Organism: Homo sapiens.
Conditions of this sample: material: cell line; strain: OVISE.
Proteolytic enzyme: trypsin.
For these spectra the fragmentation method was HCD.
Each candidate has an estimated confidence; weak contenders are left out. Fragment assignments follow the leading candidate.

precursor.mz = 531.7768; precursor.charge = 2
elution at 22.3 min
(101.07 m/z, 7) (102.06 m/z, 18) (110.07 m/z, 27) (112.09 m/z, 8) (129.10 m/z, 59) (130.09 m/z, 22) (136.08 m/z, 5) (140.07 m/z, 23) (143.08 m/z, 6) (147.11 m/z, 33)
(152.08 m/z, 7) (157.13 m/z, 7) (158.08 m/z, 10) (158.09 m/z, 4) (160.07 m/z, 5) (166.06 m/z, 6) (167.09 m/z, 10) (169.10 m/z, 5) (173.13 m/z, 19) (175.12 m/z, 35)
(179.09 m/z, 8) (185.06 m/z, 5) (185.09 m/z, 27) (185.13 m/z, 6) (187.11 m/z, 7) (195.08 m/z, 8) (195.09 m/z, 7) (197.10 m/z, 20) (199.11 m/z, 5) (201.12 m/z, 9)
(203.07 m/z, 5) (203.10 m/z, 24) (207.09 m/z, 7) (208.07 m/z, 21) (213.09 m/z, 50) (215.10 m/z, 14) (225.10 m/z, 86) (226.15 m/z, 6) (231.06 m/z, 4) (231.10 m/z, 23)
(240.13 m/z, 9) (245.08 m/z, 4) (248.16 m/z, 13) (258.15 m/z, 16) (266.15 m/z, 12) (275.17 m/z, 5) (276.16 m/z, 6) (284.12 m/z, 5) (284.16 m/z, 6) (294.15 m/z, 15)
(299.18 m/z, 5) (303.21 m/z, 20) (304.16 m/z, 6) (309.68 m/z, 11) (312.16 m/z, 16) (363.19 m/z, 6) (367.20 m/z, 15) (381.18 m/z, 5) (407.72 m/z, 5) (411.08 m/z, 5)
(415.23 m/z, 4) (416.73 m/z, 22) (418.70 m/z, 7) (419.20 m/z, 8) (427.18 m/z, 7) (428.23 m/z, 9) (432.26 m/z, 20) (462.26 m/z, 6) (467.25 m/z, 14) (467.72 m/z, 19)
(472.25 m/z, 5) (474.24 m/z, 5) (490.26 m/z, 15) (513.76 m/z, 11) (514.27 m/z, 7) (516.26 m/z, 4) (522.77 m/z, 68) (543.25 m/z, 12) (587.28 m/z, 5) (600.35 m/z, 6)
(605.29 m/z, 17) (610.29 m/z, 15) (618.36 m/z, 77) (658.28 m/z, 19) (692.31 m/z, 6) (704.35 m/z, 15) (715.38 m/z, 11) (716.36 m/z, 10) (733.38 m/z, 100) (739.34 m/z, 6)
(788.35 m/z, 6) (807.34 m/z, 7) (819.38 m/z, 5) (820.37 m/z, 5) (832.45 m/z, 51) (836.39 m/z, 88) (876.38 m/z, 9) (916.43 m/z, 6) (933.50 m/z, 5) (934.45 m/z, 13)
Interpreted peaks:
147.11  y1
303.21  y2
432.26  y3
618.36  y5
309.68  y5²⁺
733.38  y6
367.20  y6²⁺
832.45  y7
416.73  y7²⁺
933.50  y8
467.25  y8²⁺
231.10  b2
916.43  b8
129.10  y1-H2O
130.09  y1-NH3
415.23  y3-NH3
600.35  y5-H2O
715.38  y6-H2O
716.36  y6-NH3
407.72  y7-H2O²⁺
213.09  b2-H2O
312.16  b3-H2O
427.18  b4-H2O
102.06  a1
203.10  a2
522.77  p-H2O²⁺
169.10  internal SV-H2O
173.13  internal TV-CO
185.06  internal DS-H2O
187.11  internal SV
201.12  internal TV
203.07  internal DS
215.10  internal VD
472.25  internal SVER
112.09  imm R-NH3
Proposed sequence: ETVDSVERK
Certainty: 0.99
Mass error: +3.5 ppm | Explained intensity: 49% | Bonds covered: 7 of 8 | Source protein: Laminin subunit beta-1 (LAMB1, P07942) | Location: 1218-1226 | Species: Homo sapiens | Observed mass: 1061.539 Da